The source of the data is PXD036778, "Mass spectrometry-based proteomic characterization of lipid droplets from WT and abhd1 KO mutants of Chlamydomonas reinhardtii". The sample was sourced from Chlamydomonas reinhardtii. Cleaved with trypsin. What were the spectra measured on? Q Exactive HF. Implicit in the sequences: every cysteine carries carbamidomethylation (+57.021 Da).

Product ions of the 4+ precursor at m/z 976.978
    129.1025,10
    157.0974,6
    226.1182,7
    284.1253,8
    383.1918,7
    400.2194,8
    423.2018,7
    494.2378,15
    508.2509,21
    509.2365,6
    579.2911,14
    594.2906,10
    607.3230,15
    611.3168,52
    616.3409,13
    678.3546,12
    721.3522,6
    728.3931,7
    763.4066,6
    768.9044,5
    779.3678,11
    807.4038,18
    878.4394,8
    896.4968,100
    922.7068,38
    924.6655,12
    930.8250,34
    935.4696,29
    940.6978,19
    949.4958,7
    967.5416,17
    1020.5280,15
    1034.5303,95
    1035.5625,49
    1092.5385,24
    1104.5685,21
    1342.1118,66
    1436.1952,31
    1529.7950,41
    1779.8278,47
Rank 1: GVAEAVEAAHVPAGGPVGFETHESEQQKPQQQPGGPNAV 0.60
Annotated peaks: a2 (129.1025), b2 (157.0974), int(PAG) (226.1182), y4-17 (383.1918), y4 (400.2194), int(PGGPN) (423.2018), int(PGGPNA) (494.2378), int(PQQQP) (579.2911), y7-17 (594.2906), y7 (611.3168), y21^3 (779.3678), b10 (935.4696), b11 (1034.5303), y11 (1092.5385), y28^2 (1436.1952)